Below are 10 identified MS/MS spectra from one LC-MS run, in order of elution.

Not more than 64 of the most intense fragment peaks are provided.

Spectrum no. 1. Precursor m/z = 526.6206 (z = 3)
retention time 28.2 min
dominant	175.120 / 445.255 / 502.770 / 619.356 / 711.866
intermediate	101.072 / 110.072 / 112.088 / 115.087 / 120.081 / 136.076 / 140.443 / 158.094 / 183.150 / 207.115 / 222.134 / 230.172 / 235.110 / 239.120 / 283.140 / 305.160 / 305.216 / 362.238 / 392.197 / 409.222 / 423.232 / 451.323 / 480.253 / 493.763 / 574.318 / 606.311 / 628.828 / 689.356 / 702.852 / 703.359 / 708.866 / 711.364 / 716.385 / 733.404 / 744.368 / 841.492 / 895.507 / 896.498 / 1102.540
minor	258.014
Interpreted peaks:
112.088	imm. R-NH3
120.081	imm. F
158.094	y1-NH3
175.120	y1
207.115	internal SF-CO
235.110	internal SF
305.160	y2-NH3
305.216	cleaved tag
362.238	b1
392.197	y3-NH3
409.222	y3
423.232	b5++
445.255	y7++
480.253	b6++
493.763	y8-H2O++
502.770	y8++
574.318	b3
619.356	y5
628.828	b9++
689.356	b4
716.385	y6-NH3
733.404	y6
1102.540	y9-NH3
Best match: [TMTpro]-GPDDRNPISFR
Reliability: 99%

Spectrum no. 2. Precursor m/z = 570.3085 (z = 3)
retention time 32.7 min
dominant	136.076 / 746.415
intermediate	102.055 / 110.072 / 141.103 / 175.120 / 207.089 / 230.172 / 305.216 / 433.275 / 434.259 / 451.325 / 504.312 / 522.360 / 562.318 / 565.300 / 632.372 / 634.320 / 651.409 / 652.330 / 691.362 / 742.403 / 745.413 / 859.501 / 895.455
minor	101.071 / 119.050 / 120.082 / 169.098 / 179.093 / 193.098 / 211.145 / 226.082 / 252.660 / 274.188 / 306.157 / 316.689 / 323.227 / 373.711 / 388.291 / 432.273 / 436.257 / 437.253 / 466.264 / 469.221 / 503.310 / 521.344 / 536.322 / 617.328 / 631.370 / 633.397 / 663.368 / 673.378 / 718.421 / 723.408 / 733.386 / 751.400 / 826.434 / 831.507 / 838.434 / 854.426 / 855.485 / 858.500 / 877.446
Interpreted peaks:
102.055	imm. E
136.076	imm. Y
305.216	cleaved tag
436.257	b1
451.325	y1
522.360	y2
565.300	b2
633.397	y3-H2O
634.320	b3-H2O
651.409	y3
652.330	b3
723.408	a4
733.386	b4-H2O
751.400	b4
838.434	b5
877.446	b6-H2O
895.455	b6
Best match: [TMTpro]-MESVSGYEAK[TMTpro]
Reliability: 99%

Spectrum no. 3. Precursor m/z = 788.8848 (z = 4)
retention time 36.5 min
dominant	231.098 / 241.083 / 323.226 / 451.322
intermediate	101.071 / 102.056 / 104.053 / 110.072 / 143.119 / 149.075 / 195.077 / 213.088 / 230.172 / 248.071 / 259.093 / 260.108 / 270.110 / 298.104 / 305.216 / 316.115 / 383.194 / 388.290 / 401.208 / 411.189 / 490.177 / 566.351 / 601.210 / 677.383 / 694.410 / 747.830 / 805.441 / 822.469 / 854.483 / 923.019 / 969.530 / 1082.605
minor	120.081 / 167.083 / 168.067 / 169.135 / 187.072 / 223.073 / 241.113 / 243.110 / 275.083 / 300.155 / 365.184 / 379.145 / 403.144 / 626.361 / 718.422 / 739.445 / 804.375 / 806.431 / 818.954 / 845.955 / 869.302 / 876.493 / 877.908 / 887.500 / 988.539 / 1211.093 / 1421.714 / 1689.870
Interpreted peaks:
101.071	imm. Q
102.056	imm. E
104.053	imm. M
110.072	imm. H
120.081	imm. F
300.155	internal EGL
305.216	cleaved tag
403.144	internal C[Carbamidomethyl]NQ
451.322	y1
490.177	internal QSC[Carbamidomethyl]N
566.351	y2
677.383	y3-NH3
694.410	y3
805.441	y4-NH3
822.469	y4
969.530	y5
Best match: [TMTpro]-EEGLMQSC[Carbamidomethyl]NQMHASYLFQQDK[TMTpro]
Reliability: 90%

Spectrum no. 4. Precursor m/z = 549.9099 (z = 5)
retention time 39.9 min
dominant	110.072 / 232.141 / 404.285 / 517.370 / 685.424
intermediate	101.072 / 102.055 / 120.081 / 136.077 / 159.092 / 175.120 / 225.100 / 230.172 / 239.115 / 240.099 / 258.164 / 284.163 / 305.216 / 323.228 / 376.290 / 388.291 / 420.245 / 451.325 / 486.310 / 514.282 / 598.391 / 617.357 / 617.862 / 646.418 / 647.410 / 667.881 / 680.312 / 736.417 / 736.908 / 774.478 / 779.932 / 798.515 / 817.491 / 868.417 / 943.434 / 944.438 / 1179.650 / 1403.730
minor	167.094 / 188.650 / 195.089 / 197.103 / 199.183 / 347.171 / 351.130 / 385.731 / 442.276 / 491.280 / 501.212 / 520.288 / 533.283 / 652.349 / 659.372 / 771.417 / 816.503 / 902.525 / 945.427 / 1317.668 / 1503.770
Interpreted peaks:
101.072	imm. Q
102.055	imm. E
110.072	imm. H
120.081	imm. F
159.092	imm. W
175.120	y1
197.103	internal SH-CO
225.100	internal SH
239.115	internal HT
305.216	cleaved tag
376.290	a1
404.285	b1
486.310	y5++
491.280	y9+++
501.212	internal HTFD
517.370	b2
520.288	y10+++
617.357	y7++
617.862	y7++ isotope
646.418	b3
659.372	y8-NH3++
667.881	y8++
736.417	y9++
771.417	y10-NH3++
774.478	b4
779.932	y10++
902.525	b5
Best match: [TMTpro]-VLEQQWVSHTFDHINK[TMTpro]R
Reliability: 99%

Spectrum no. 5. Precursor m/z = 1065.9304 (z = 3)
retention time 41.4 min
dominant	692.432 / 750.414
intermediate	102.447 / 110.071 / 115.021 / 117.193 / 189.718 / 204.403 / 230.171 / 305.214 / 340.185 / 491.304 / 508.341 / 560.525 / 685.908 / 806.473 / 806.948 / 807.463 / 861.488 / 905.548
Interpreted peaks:
110.071	imm. H
305.214	cleaved tag
508.341	y2
692.432	y4
750.414	b7++
806.473	y5
806.948	b8++
905.548	y6
Best match: [TMTpro]-WFK[TMTpro]DGQELHPLETTVNPSGK[TMTpro]
Reliability: 90%

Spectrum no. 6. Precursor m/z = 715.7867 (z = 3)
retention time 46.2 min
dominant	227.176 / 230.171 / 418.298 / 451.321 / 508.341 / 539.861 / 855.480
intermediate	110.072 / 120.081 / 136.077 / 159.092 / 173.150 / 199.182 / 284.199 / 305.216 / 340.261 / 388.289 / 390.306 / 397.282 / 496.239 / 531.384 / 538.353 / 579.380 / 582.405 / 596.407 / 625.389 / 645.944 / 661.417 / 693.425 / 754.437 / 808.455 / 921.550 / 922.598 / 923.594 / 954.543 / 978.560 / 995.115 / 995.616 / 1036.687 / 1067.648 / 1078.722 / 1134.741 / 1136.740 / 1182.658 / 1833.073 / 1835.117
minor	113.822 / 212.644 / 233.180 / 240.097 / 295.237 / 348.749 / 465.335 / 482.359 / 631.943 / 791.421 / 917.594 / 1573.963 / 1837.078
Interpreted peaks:
305.216	cleaved tag
390.306	a1
418.298	b1
451.321	y1
531.384	b2
538.353	y2
539.861	b4++
596.407	b5++
625.389	y3
645.944	b6++
754.437	y4
855.480	y5
954.543	y6
1067.648	y7
1078.722	b4
1182.658	y8
Best match: [TMTpro]-LLK[TMTpro]DIVTESSK[TMTpro]
Reliability: 99%

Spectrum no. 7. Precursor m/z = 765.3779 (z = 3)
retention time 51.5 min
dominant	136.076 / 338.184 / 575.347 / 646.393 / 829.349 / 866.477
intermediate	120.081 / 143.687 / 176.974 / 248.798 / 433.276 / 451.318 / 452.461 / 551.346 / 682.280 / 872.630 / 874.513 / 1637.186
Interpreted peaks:
120.081	imm. F
136.076	imm. Y
338.184	y2
433.276	b1
575.347	b3
646.393	b4
682.280	y6
829.349	y7
866.477	b6
Best match: [TMTpro]-QAAAYGLGVMAQFGGDDYR
Reliability: 90%

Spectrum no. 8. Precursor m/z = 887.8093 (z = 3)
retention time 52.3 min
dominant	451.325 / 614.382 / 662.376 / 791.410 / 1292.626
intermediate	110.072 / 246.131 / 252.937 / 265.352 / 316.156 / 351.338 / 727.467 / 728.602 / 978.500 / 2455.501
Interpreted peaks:
451.325	y1
614.382	y2
662.376	b3
727.467	y3
791.410	b4
1292.626	b9
Best match: [TMTpro]-EEVEGESLDLC[Carbamidomethyl]LQQLYK[TMTpro]
Reliability: 90%

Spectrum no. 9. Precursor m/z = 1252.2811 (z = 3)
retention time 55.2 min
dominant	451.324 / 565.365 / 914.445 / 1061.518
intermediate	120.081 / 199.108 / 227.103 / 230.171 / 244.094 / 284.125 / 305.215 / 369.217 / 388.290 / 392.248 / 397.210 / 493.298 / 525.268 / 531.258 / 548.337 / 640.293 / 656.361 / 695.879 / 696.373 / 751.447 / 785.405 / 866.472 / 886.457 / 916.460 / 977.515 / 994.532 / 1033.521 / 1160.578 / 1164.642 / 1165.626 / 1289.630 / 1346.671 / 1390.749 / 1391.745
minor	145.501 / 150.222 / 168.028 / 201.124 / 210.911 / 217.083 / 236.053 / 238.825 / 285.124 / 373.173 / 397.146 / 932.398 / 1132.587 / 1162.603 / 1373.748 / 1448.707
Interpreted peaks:
120.081	imm. F
199.108	internal PE-CO
201.124	internal SL
217.083	internal DT
227.103	internal PE
244.094	internal QD
284.125	internal PEG
305.215	cleaved tag
373.173	internal GSLD
392.248	b1
397.210	internal LPEG
451.324	y1
493.298	b2
525.268	internal PEGLQ
548.337	y2-NH3
565.365	y2
640.293	internal PEGLQD
656.361	b3
695.879	y9++
751.447	y3
785.405	b4
866.472	y4
886.457	a5
914.445	b5
977.515	y5-NH3
994.532	y5
1033.521	a6
1061.518	b6
1132.587	a7
1160.578	b7
1164.642	y7
1289.630	b8
1346.671	b9
1390.749	y9
1391.745	y9 isotope
Best match: [TMTpro]-STYEEFVEGTGSLDEDTSLPEGLQDWNK[TMTpro]
Reliability: 99%

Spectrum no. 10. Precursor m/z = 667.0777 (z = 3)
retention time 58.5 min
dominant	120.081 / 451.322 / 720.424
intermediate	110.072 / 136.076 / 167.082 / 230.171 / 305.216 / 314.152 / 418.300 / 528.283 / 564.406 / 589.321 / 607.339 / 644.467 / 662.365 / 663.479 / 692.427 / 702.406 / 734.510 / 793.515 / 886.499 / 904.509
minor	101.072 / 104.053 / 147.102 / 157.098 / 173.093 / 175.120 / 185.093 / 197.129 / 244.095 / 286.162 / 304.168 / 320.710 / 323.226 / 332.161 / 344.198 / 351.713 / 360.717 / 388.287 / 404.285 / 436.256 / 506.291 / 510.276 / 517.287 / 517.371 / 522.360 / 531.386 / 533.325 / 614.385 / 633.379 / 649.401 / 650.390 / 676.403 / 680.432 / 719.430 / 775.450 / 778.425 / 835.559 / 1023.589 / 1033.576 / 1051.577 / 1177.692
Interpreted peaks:
120.081	imm. F
157.098	internal PS-CO
167.082	internal PS-H2O
173.093	internal TA
185.093	internal PS
305.216	cleaved tag
314.152	internal PSF-H2O
332.161	internal PSF
451.322	y1
506.291	b2
564.406	y2
607.339	b3
663.479	y3
692.427	a4
702.406	b4-H2O
720.424	b4
734.510	y4
835.559	y5
886.499	b6-H2O
904.509	b6
1023.589	a7
1033.576	b7-H2O
1051.577	b7
Best match: [TMTpro]-NSTLPSFLTAVLK[TMTpro]
Reliability: 99%

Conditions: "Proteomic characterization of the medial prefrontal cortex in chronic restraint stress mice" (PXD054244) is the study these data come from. The origin of the sample is Mus musculus. Experimental condition: material: medial prefrontal cortex. The proteins had been digested by trypsin. Mass spectrometer: Orbitrap Fusion Lumos.